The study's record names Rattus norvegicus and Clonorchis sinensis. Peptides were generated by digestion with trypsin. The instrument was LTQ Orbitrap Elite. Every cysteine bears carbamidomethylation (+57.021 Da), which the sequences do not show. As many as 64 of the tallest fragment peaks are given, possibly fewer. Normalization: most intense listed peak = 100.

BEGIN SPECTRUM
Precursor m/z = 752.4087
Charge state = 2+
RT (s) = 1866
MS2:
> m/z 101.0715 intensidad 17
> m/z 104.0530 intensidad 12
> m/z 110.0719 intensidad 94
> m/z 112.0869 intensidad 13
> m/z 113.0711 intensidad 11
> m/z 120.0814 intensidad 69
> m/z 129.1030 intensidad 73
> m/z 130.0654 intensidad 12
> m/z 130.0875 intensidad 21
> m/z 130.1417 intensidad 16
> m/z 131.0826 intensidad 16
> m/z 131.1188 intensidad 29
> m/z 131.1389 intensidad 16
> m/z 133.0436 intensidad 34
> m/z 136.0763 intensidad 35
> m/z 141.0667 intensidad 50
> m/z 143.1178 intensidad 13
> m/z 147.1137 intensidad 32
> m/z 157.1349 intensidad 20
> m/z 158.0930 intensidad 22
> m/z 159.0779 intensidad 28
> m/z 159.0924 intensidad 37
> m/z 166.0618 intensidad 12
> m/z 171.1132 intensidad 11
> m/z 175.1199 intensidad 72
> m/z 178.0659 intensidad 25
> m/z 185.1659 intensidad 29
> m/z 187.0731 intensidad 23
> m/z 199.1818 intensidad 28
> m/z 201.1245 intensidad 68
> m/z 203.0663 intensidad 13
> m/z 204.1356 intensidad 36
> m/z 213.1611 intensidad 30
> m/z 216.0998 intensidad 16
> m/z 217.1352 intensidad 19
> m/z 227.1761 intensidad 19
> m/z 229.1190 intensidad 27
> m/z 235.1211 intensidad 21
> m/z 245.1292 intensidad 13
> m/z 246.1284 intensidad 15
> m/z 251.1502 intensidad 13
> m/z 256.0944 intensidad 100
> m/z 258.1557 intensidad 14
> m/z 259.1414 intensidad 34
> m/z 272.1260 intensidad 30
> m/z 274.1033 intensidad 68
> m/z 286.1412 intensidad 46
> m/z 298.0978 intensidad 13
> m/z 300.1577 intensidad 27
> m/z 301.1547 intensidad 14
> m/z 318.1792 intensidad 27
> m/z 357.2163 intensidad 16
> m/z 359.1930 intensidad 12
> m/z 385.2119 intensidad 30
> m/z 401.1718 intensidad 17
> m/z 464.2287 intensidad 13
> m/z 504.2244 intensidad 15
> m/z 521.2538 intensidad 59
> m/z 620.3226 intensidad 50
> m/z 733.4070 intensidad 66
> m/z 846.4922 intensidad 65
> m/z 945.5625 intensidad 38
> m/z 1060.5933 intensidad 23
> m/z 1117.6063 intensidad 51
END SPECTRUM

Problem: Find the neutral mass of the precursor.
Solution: 1502.803 Da, which is the difference m/z − 1.00728 multiplied by 2.

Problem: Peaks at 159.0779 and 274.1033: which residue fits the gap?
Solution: Gap: 115.0254 | Match: aspartate (D) | Residue mass: 115.0269

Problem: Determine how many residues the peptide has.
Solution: 15 residues in total.

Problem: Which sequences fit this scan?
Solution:
#1 ASDLGDVILVGGMTR, very strong

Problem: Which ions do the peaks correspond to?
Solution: 104.0530: immonium M, 112.0869: immonium R-NH3, 131.0826: a2, 141.0667: b2-H2O, 143.1178: internal LG-CO, 158.0930: y1-NH3, 159.0779: b2, 171.1132: internal LG, 175.1199: y1, 185.1659: internal VI-CO, 199.1818: internal IL-CO, 201.1245: internal DL-CO, 203.0663: internal SD, 213.1611: internal VI, 227.1761: internal IL, 229.1190: internal DL, 256.0944: b3-H2O, 258.1557: y2-H2O, 259.1414: y2-NH3, 272.1260: internal GDV, 274.1033: b3, 286.1412: internal DLG, 385.2119: internal LGDV, 401.1718: internal DLGD, 464.2287: y4, 504.2244: y5-NH3, 521.2538: y5, 620.3226: y6, 733.4070: y7, 846.4922: y8, 945.5625: y9, 1060.5933: y10, 1117.6063: y11